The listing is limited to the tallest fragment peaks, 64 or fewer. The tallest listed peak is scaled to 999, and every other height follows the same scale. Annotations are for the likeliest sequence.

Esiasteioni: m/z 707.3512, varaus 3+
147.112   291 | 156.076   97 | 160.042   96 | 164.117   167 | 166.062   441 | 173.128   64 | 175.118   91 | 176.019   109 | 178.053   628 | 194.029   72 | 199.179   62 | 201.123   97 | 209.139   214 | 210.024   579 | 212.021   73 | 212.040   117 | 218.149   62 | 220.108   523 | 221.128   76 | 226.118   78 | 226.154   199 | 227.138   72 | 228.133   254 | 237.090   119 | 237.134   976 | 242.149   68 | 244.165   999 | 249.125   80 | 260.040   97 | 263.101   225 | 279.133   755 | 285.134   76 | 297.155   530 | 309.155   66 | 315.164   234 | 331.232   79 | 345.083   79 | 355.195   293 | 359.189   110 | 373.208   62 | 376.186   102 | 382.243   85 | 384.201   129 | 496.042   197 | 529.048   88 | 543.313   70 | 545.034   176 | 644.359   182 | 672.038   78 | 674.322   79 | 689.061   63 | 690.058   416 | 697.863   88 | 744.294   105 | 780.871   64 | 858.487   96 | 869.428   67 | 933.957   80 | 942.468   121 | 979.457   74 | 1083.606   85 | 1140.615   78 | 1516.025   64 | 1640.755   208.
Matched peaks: 147.112 y1, 244.165 y2, 373.208 y3, 543.313 y5, 644.359 y6, 858.487 y8, 1083.606 y10, 1140.615 y11, 942.468 y17^2+, 237.134 b2, 384.201 b3, 226.154 y2-H2O, 227.138 y2-NH3, 355.195 y3-H2O, 933.957 y17-NH3^2+, 209.139 a2
Call: VHFDTQDHGPQTITGLEPK
Chance of being right: 99%
Close rivals: none
Modified residues: none; Theoretical neutral mass: 2119.0334 Da; Precursor mass error: -0.8 ppm; Share of listed intensity explained: 33%; Bonds covered: 10 of 18; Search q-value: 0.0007; Protein: Stabilizer of axonemal microtubules 4 (Saxo4, Q148A4); Organism: Mus musculus; Precursor neutral mass: 2119.032 Da; Order not shown by the fragments: V1-H2, D4-H8, P10-Q11, T12-I13, G15-L16

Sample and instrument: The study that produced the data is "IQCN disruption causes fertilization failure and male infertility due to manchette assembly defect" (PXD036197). The analysed material came from Mus musculus. Recorded for this sample: strain: C57BL/6J; material: testis; time: 8 weeks of age; extract: calmodulin immunoprecipitation eluate. Enzyme: trypsin. Mass spectrometer: Q Exactive HF. Peaks come from MaxQuant's processed lists, in which most multiply charged fragments are given as 1+.